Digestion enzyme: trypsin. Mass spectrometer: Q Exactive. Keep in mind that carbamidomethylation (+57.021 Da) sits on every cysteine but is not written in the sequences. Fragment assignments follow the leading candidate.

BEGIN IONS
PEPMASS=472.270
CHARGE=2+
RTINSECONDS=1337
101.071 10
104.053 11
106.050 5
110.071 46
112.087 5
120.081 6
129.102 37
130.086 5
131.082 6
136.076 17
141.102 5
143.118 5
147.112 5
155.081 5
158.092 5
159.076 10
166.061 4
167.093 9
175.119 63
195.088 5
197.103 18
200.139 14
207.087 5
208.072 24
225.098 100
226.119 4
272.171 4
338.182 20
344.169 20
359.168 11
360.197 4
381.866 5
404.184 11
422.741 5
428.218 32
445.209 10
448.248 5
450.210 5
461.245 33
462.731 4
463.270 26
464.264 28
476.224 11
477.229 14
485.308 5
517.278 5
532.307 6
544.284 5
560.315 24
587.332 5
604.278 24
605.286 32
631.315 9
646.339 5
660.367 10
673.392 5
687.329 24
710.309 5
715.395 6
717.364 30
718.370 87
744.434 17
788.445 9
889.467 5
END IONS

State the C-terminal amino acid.
Arginine (R)

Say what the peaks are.
a1: 101.071
immonium R-NH3: 112.087
y1-NH3: 158.092
y1: 175.119
y4: 360.197
y5: 461.245
y6: 560.315
y7: 673.392
y8: 744.434

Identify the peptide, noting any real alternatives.
QAALVTGGAR
How sure: almost certain
Alternative assignments: none
Further peaks fit a co-eluting peptide: SHLQWDR (2+, m/z 471.23): b2 225.098, b3 338.182, y3 476.224, y4 604.278, y5 717.364